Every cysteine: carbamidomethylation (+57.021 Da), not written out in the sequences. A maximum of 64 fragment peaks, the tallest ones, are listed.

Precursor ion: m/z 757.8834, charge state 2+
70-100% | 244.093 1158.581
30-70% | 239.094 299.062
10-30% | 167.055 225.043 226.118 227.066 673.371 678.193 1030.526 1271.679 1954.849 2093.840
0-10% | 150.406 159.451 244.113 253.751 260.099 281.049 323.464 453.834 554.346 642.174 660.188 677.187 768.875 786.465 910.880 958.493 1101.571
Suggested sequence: DQLGADEIAQWLR
Assignment confidence: secure
Close rivals: none
Elemental formula: C66H103N19O22; Calculated mass: 1513.7525 Da; Precursor error: -0.2 ppm; Share of listed intensity explained: 47%; Source protein: Exportin-2 (xpo-2, Q965V4); Location: 193-205; Order not shown by the fragments: D1-Q2, D6-E7, A9-R13
Explained peaks: 227.066 b2-NH3, 244.093 b2, 673.371 y5, 786.465 y6, 1030.526 y8, 1101.571 y9, 1158.581 y10, 1271.679 y11

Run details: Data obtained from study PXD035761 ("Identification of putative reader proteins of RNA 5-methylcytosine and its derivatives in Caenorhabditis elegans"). This sample is of Caenorhabditis elegans origin. For digestion, trypsin was used. These spectra were measured on Q Exactive. Peaks come from MaxQuant's processed lists, in which most multiply charged fragments are given as 1+.